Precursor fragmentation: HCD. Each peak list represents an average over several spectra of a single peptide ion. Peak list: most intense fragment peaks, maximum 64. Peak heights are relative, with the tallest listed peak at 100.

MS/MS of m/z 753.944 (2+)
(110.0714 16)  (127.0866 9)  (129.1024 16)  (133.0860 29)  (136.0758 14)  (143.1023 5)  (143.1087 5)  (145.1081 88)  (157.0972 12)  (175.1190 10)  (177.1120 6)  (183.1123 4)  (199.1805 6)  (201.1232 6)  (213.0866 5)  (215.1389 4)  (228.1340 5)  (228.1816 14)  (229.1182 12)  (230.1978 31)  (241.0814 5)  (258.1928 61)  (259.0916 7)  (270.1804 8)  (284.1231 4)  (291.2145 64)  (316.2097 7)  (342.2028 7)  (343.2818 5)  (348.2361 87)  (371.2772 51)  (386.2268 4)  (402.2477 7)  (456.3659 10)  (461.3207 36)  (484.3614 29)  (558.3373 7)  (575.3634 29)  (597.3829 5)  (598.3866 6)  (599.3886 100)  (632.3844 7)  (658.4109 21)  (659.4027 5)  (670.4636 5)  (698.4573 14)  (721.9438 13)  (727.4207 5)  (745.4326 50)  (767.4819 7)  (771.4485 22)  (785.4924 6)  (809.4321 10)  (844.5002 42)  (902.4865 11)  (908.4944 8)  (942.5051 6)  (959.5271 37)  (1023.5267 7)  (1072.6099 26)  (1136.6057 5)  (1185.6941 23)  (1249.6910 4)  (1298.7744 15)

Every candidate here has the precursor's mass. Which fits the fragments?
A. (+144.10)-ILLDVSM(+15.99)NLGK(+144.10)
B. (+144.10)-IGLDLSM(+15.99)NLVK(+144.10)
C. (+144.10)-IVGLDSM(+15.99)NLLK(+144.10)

Result: A, (+144.10)-ILLDVSM(+15.99)NLGK(+144.10). Matched b and y ion counts: 15 for A, 3 for B and 3 for C.

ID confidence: very high, 99%
Fragment assignments: 291.2145 -> y1 | 348.2361 -> y2 | 461.3207 -> y3 | 575.3634 -> y4 | 809.4321 -> y6 | 908.4944 -> y7 | 1023.5267 -> y8 | 1136.6057 -> y9 | 1249.6910 -> y10 | 258.1928 -> b1 | 371.2772 -> b2 | 484.3614 -> b3 | 599.3886 -> b4 | 698.4573 -> b5 | 785.4924 -> b6 | 558.3373 -> y4-NH3 | 844.5002 -> y7-CH4SO | 959.5271 -> y8-CH4SO | 1072.6099 -> y9-CH4SO | 1185.6941 -> y10-CH4SO | 767.4819 -> b6-H2O | 230.1978 -> a1 | 343.2818 -> a2 | 456.3659 -> a3 | 670.4636 -> a5 | 721.9438 -> p-CH4SO^2 | 745.4326 -> p-NH3^2 | 201.1232 -> int. LD-CO | 228.1340 -> int. NL | 229.1182 -> int. LD | 342.2028 -> int. LLD | 145.1081 -> cleaved tag